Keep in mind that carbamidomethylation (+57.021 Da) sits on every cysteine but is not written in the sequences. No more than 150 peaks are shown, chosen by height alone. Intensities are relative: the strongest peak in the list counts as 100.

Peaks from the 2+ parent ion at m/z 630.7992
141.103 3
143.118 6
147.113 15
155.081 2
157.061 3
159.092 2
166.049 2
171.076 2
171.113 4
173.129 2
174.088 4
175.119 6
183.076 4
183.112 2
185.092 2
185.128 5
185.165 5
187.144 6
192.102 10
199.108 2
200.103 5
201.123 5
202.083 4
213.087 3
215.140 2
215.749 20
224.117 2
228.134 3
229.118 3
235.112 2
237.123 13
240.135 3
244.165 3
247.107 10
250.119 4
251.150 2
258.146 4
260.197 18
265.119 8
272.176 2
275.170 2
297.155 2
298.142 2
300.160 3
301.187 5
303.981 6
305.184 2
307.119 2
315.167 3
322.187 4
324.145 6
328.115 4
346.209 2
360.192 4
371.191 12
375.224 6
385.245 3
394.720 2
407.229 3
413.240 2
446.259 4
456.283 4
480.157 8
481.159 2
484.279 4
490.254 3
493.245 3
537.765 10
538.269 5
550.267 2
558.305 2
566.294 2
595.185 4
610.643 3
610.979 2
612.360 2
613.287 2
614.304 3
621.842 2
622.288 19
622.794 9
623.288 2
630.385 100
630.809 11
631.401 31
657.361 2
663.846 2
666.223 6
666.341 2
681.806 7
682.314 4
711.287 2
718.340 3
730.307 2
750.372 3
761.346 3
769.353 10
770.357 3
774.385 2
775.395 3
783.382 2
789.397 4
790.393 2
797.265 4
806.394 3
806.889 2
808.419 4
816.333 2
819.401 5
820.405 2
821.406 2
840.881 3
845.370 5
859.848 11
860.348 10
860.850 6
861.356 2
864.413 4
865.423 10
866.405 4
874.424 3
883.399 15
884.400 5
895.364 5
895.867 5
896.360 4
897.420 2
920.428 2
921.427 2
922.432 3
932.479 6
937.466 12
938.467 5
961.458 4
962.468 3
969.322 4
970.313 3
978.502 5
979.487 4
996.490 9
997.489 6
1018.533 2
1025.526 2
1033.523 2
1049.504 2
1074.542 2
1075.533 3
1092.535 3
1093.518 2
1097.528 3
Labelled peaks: y1 147.11, y2 275.17, y3 346.21, y4 493.25, y5 622.29, y6 769.35, y7 883.40, y8 996.49, y9 1097.53, b2 265.12, y2-NH3 258.15, y7-CH4SO 819.40, b2-H2O 247.11, b3-H2O 360.19, b8-CH4SO 922.43, a2 237.12, y5 isotope 623.29, y6 isotope 770.36, y7-CH4SO isotope 820.41, y7-CH4SO 2nd isotope 821.41, y7 isotope 884.40, y8 isotope 997.49
Possible peptides:
1. YTLNFEM[Oxidation]AQK (prob. 0.99)
PTMs: oxidation on M7; Chemical formula: C56H85N13O18S; Calculated monoisotopic mass: 1259.5856 Da; Protein match: Versican core protein (VCAN, P81282); Protein positions: 162-171; Protein's organism: Bos taurus; Observed mass: 1259.584 Da

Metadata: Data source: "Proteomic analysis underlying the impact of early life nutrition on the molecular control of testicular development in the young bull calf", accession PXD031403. Sample source (organism): Bos taurus. Conditions of this sample: material: testes parenchyma. The sample was digested using trypsin. For these measurements the instrument was Q Exactive and fragmentation was done by HCD.